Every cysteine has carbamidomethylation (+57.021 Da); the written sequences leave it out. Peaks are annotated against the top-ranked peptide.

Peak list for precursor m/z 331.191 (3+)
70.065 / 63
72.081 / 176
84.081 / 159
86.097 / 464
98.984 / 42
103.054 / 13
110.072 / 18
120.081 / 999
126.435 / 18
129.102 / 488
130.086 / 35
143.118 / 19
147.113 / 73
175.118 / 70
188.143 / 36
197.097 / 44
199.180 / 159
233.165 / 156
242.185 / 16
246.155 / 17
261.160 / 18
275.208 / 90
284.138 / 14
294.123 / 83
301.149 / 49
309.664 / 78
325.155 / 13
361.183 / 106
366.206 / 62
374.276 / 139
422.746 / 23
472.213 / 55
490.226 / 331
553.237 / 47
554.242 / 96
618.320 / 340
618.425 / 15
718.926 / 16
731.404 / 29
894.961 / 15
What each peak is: immonium K-NH3 84.081, immonium L/I 86.097, immonium F 120.081, y1 175.118, a2 233.165, int(IK) 242.185, b2 261.160, y5-NH3++ 301.149, y5++ 309.664, y3 361.183, y6++ 366.206, y7++ 422.746, y4-H2O 472.213, y4 490.226, y5 618.320, y6 731.404
Leading candidate: FLIKEGER
Chance of being right: 0.99
Modifications: none; Chemical formula: C45H74N12O13; Explained intensity: 63%; Bond coverage: 6 of 7; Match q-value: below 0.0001; From protein: ubiquitinyl hydrolase 1 (SMACR_02643, A0A8S9A397); Species: Sordaria macrospora; Stretches of unproven order: G6-E7

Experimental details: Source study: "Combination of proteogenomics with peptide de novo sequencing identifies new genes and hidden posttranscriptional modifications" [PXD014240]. This one is from Sordaria macrospora. Experimental condition: strain: R19027 (wild type); genotype: wild type; genome: PRJNA391581; material: mycelium; time: 7 days; medium: BMM liquid medium; method: trypsin digestion, pH 8. The sample was digested using trypsin.